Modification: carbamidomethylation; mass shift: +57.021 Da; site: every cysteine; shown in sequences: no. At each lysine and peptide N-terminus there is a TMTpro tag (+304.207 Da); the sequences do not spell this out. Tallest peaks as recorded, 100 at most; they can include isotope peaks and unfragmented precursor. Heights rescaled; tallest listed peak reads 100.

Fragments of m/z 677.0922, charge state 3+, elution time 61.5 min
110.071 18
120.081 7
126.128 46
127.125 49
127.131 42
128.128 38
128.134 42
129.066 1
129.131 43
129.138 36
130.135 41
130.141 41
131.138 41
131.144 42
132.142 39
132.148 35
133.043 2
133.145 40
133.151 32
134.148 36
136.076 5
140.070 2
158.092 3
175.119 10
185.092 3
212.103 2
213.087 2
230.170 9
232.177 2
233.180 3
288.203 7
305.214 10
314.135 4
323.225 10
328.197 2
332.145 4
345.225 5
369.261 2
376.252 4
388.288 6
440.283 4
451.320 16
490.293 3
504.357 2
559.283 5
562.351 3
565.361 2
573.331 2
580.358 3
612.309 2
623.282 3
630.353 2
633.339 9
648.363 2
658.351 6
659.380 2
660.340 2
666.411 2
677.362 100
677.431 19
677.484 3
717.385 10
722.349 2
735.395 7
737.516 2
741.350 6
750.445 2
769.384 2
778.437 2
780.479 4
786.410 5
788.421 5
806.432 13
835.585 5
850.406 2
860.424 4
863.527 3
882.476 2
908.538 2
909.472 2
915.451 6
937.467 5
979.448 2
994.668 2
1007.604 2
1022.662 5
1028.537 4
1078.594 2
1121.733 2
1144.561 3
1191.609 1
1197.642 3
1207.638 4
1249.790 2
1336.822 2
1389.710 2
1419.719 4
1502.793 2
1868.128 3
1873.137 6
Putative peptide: KVWVQSLEK - 0.90
Modified residues: only the fixed ones
Calculated monoisotopic mass: 2028.2553 Da
Precursor mass error: -0.3 ppm
Protein: Cyclic AMP-dependent transcription factor ATF-2 (Atf2, Q00969)
Position in protein: 356-364
Order not fixed by the main ion series: V2-W3
Identified fragments:
| m/z | ion |
|---|---|
| 451.320 | y(1) |
| 580.358 | y(2) |
| 780.479 | y(4) |
| 908.538 | y(5) |
| 1007.604 | y(6) |
| 737.516 | b(1) |
| 369.261 | b(1)^2+ |
| 1022.662 | b(3) |
| 1121.733 | b(4) |
| 1249.790 | b(5) |
| 1336.822 | b(6) |
| 562.351 | y(2)-H2O |
| 994.668 | a(3) |
| 305.214 | cleaved tag |
| 126.128 | reporter |
| 127.125 | reporter |
| 127.131 | reporter |
| 128.128 | reporter |
| 128.134 | reporter |
| 129.131 | reporter |
| 129.138 | reporter |
| 130.135 | reporter |
| 130.141 | reporter |
| 131.138 | reporter |
| 131.144 | reporter |
| 132.142 | reporter |
| 132.148 | reporter |
| 133.145 | reporter |
| 133.151 | reporter |
| 134.148 | reporter |

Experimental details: Organism of origin: Rattus norvegicus. Peptides were generated by digestion with trypsin. The data come from Q Exactive HF.